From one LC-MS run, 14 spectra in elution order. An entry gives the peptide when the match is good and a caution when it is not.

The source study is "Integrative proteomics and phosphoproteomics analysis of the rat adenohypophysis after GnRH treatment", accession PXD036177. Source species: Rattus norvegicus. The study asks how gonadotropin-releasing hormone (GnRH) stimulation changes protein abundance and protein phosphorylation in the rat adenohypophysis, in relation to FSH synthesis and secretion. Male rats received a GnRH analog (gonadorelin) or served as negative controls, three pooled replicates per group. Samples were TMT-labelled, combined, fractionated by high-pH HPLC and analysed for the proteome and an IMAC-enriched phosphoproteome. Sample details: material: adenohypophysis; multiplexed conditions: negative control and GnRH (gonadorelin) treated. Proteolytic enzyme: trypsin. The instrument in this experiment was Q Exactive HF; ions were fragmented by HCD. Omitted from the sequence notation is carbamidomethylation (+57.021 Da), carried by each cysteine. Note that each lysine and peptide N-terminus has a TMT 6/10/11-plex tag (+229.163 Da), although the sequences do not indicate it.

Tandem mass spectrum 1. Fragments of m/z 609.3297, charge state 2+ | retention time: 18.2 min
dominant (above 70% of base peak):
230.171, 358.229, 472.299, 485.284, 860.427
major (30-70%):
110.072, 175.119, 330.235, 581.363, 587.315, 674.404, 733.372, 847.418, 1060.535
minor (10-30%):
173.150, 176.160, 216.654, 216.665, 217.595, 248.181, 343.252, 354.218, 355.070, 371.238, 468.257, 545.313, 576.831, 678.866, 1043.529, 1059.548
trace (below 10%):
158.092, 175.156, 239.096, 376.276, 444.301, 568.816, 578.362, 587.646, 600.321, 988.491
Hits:
1. QPYDNPVR (99%)
Error: +3.7 ppm
Peak identities:
mz,ion
175.119,y(1)
371.238,y(3)
485.284,y(4)
860.427,y(7)
358.229,b(1)
733.372,b(4)
847.418,b(5)
1043.529,b(7)
158.092,y(1)-NH3
354.218,y(3)-NH3
468.257,y(4)-NH3
330.235,a(1)
230.171,whole tag

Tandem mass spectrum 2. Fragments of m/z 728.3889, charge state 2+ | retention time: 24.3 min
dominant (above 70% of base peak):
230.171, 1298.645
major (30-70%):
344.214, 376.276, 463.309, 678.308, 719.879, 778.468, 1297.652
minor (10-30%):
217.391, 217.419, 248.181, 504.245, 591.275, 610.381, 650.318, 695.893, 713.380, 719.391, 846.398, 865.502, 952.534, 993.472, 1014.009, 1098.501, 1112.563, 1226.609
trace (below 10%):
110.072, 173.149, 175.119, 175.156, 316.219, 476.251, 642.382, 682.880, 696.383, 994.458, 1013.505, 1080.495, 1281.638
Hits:
1. NCSSPAFSK (99%)
Error: +2.7 ppm
Peak identities:
mz,ion
376.276,y(1)
463.309,y(2)
610.381,y(3)
778.468,y(5)
865.502,y(6)
952.534,y(7)
1112.563,y(8)
344.214,b(1)
504.245,b(2)
591.275,b(3)
678.308,b(4)
846.398,b(6)
993.472,b(7)
1080.495,b(8)
316.219,a(1)
476.251,a(2)
650.318,a(4)
719.391,parent-H2O++
719.879,parent-NH3++
230.171,whole tag

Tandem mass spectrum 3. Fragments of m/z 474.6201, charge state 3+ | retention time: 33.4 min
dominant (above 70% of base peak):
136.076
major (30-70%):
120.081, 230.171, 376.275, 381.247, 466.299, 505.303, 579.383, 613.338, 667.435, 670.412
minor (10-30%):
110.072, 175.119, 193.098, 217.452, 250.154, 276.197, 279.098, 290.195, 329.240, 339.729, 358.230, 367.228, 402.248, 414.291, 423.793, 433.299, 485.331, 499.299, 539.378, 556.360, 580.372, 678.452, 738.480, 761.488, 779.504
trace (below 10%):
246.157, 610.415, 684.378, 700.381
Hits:
1. VPLAGAAGGPGIGR (99%)
Error: +2.2 ppm
Peak identities:
mz,ion
175.119,y(1)
402.248,y(4)
499.299,y(5)
250.154,y(5)++
613.338,y(7)
684.378,y(8)
329.240,b(1)
539.378,b(3)
610.415,b(4)
667.435,b(5)
738.480,b(6)
230.171,whole tag

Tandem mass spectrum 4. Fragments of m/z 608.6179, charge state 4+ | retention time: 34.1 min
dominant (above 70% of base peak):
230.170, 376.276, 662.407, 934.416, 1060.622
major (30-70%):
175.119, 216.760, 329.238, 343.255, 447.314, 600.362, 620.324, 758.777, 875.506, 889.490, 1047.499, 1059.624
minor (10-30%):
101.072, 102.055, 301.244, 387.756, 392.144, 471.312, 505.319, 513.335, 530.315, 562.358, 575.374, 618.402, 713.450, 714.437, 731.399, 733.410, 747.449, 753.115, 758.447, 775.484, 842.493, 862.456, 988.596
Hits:
1. QIVLEKEETEELKR (55%)
2. LDDLLREKEIELEK picked at isotope +1 (15%)
Peak identities for the first candidate:
mz,ion
175.119,y(1)
387.756,y(4)++
471.312,b(2)
714.437,b(8)++
753.115,b(13)+++
101.072,imm Q
102.055,imm E
230.170,whole tag

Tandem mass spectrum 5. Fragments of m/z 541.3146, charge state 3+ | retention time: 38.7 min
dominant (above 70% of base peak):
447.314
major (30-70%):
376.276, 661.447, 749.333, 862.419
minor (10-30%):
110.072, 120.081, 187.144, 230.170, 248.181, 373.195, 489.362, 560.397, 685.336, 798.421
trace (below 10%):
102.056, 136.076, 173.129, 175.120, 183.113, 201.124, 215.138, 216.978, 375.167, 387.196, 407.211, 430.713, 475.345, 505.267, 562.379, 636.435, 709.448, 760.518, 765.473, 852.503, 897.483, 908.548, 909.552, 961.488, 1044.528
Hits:
1. M(ox)QEDLVTLAK (99%)
Error: +3.5 ppm
Peak identities:
mz,ion
376.276,y(1)
447.314,y(2)
560.397,y(3)
661.447,y(4)
760.518,y(5)
505.267,b(2)
749.333,b(4)
862.419,b(5)
961.488,b(6)
685.336,b(4)-CH4SO
798.421,b(5)-CH4SO
1044.528,b(7)-H2O
173.129,int VT-CO
183.113,int VT-H2O
187.144,int TL-CO
201.124,int VT
215.138,int TL
102.056,imm E
230.170,whole tag

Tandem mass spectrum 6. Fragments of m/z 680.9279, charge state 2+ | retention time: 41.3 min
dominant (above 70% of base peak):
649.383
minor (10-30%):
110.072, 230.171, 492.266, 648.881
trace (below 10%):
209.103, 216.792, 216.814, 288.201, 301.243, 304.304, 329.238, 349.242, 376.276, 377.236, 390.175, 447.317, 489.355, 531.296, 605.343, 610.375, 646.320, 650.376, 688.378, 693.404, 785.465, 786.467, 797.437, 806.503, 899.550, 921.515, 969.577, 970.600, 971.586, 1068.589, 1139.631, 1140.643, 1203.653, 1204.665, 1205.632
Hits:
1. VSDDIIIK (90%)
Error: +2.4 ppm
Peak identities:
mz,ion
376.276,y(1)
489.355,y(2)
329.238,b(1)
531.296,b(3)
646.320,b(4)
301.243,a(1)
230.171,whole tag

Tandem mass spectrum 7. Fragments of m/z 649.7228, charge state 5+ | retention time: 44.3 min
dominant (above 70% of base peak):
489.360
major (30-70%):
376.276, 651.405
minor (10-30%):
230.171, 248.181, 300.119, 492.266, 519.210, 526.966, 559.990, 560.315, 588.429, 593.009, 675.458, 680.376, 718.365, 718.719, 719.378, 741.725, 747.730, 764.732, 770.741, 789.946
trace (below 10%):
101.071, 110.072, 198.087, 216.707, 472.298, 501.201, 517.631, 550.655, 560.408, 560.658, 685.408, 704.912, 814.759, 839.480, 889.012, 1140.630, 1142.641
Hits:
1. FDPEANADDACTYHPGVPVFHDALK (90%)
Error: +2.3 ppm
Peak identities:
mz,ion
376.276,y(1)
489.360,y(2)
704.912,y(11)++
492.266,b(2)
718.365,b(4)
110.072,imm H
230.171,whole tag

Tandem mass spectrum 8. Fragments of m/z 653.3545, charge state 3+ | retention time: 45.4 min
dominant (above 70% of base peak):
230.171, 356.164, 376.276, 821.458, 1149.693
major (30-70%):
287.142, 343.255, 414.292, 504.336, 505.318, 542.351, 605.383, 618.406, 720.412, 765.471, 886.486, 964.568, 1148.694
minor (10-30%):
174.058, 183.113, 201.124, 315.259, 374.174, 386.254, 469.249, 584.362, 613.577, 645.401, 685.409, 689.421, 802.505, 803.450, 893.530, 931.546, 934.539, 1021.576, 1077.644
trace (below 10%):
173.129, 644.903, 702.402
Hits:
1. GVPTTCQVPCLEVLR (90%)
Error: +4.5 ppm
Peak identities:
mz,ion
886.486,y(7)
386.254,b(2)
584.362,b(4)
685.409,b(5)
230.171,whole tag

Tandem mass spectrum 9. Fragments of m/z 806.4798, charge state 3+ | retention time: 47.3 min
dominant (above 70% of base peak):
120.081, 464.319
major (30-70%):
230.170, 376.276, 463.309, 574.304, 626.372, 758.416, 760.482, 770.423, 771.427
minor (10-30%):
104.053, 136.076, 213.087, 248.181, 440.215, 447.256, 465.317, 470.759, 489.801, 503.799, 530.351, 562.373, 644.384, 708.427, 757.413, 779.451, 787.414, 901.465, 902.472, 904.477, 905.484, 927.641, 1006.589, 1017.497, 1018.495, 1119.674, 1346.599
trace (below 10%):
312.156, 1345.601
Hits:
1. EHLVQGLLPDVQVPTSVK (90%)
Error: +3.3 ppm
Peak identities:
mz,ion
376.276,y(1)
562.373,y(3)
760.482,y(5)
708.427,b(4)
447.256,b(6)++
1006.589,b(7)
503.799,b(7)++
1119.674,b(8)
771.427,b(12)-NH3++
312.156,int PDV
440.215,int PDVQ
230.170,whole tag
Looks chimeric with: NTEPVMDSDGSFFMYSK, charge 3, m/z 805.06; its peaks: y(2) 463.309, b(3) 574.304, y(3) 626.372, y(4) 757.413, b(5) 770.423, b(6) 901.465, y(5) 904.477

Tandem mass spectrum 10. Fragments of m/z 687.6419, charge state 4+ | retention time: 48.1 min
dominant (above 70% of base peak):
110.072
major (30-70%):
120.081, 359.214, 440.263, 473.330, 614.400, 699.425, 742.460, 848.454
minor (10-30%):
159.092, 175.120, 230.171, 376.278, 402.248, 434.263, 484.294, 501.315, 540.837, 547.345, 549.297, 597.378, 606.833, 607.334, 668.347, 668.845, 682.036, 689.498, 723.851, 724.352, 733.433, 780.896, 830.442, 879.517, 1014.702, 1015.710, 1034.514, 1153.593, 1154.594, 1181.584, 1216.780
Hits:
1. REELIPLILCTACLHPEPK (90%)
Error: +3.8 ppm
Peak identities:
mz,ion
376.278,y(1)
473.330,y(2)
699.425,y(4)
484.294,b(6)++
540.837,b(7)++
597.378,b(8)++
110.072,imm H
230.171,whole tag

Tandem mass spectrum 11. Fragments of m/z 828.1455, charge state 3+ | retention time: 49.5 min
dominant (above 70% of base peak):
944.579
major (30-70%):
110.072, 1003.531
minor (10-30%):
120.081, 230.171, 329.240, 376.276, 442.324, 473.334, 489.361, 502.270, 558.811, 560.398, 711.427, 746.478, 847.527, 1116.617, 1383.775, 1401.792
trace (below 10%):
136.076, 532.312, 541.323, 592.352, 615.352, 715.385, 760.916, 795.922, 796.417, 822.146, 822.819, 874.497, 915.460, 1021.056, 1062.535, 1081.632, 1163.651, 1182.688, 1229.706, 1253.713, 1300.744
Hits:
1. VLPGDYEILATHPTWALK (99%)
Error: +4.4 ppm
Peak identities:
mz,ion
376.276,y(1)
489.361,y(2)
560.398,y(3)
746.478,y(4)
847.527,y(5)
944.579,y(6)
1081.632,y(7)
541.323,y(7)++
1182.688,y(8)
1253.713,y(9)
1021.056,y(16)++
329.240,b(1)
442.324,b(2)
711.427,b(5)
874.497,b(6)
1003.531,b(7)
1116.617,b(8)
1229.706,b(9)
1300.744,b(10)
1401.792,b(11)
532.312,y(7)-H2O++
1383.775,b(11)-H2O
760.916,b(12)-H2O++
822.146,parent-H2O+++
110.072,imm H
136.076,imm Y
230.171,whole tag

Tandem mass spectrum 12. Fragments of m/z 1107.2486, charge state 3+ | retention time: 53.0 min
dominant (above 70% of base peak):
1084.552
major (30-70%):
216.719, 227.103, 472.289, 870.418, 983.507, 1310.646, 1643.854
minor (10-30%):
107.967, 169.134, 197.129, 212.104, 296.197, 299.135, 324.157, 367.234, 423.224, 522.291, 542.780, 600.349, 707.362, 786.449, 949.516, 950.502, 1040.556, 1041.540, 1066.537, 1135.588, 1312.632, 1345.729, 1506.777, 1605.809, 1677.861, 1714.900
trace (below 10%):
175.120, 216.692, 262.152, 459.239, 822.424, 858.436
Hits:
1. NDTFYLTPEPVVAPNSPIWYSVQPISR (99%)
Error: +3.4 ppm
Peak identities:
mz,ion
175.120,y(1)
262.152,y(2)
472.289,y(4)
600.349,y(5)
786.449,y(7)
949.516,y(8)
1135.588,y(9)
1345.729,y(11)
1643.854,y(14)
822.424,y(14)++
1714.900,y(15)
459.239,b(2)
707.362,b(4)
870.418,b(5)
983.507,b(6)
1084.552,b(7)
1310.646,b(9)
1506.777,b(11)
1066.537,b(7)-H2O
169.134,int PV-CO
197.129,int PV
212.104,int PN
227.103,int PE
296.197,int PVV
299.135,int PNS
324.157,int PEP
367.234,int PVVA
423.224,int PEPV
522.291,int PEPVV

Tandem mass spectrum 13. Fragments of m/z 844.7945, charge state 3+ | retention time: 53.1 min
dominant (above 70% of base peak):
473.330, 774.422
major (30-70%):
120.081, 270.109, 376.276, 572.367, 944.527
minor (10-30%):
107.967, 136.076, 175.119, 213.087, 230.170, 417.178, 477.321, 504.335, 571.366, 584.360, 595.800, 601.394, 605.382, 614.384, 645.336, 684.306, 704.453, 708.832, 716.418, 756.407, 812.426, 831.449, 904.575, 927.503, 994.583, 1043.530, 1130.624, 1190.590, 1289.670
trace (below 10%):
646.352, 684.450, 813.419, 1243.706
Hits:
1. QLTPEEMENDLVTVVTQK (90%)
Error: +2.3 ppm
Peak identities:
mz,ion
376.276,y(1)
504.335,y(2)
605.382,y(3)
704.453,y(4)
904.575,y(6)
572.367,b(3)
927.503,b(6)
230.170,whole tag
Looks chimeric with: ESLSQPGDFVLSVLNDQPK, charge 3, m/z 844.46; its peaks: y(2) 473.330, y(4) 716.418, b(5) 774.422, b(8) 1043.530, b(9) 1190.590, b(10) 1289.670

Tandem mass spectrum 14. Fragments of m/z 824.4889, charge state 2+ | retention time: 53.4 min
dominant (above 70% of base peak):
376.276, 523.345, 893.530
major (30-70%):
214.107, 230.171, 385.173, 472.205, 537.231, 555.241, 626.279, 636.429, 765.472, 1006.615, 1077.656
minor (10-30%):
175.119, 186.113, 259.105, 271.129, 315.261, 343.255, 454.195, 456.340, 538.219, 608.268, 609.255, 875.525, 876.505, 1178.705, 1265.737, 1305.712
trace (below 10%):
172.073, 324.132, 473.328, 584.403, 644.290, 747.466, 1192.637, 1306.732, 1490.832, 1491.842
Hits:
1. LIQFLQASITER (90%)
Error: +4.5 ppm
Peak identities:
mz,ion
175.119,y(1)
1192.637,y(10)
1305.712,y(11)
343.255,b(1)
456.340,b(2)
584.403,b(3)
315.261,a(1)
230.171,whole tag